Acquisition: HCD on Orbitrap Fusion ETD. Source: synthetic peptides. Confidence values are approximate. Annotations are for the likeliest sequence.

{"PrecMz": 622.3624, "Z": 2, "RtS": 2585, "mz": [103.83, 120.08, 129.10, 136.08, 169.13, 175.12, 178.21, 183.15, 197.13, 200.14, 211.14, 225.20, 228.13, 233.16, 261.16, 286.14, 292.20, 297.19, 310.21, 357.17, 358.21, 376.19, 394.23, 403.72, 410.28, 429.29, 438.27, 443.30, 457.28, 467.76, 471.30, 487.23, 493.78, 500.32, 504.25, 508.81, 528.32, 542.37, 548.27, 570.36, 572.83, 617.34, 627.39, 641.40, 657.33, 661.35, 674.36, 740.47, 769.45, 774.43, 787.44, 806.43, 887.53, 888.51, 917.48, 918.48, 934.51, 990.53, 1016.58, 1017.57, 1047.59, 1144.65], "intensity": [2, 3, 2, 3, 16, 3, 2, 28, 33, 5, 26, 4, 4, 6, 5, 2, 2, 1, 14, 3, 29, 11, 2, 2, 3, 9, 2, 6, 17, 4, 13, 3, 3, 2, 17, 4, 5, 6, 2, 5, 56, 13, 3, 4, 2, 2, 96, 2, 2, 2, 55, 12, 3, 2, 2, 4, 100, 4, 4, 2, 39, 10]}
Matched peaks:
- 934.51: y9
- 674.36: y7
- 572.83: y11^2
- 787.44: y8
- 1047.59: y10
- 197.13: b2
- 358.21: int. PIF
- 183.15: int. PI-CO
- 211.14: int. PI
- 504.25: y5
- 457.28: b4
- 169.13: a2
- 310.21: b3
- 471.30: int. PIFL
- 617.34: y6
- 376.19: y4
- 1144.65: y11
- 429.29: a4
- 542.37: a5
- 233.16: int. IF-CO
- 570.36: b5
- 528.32: int. PIFLG
- 261.16: int. IF
- 641.40: int. PIFLGI
- 467.76: y9^2
- 120.08: Imm-F
- 487.23: y5-NH3
- 175.12: y1
- 627.39: b6
- 292.20: b3-H2O
- 657.33: y7-NH3
- 394.23: y8^2
- 917.48: y9-NH3
- 740.47: b7
Proposed peptides:
- VPIFLGIQGGSR | 0.99
Formula: C57H94N16O15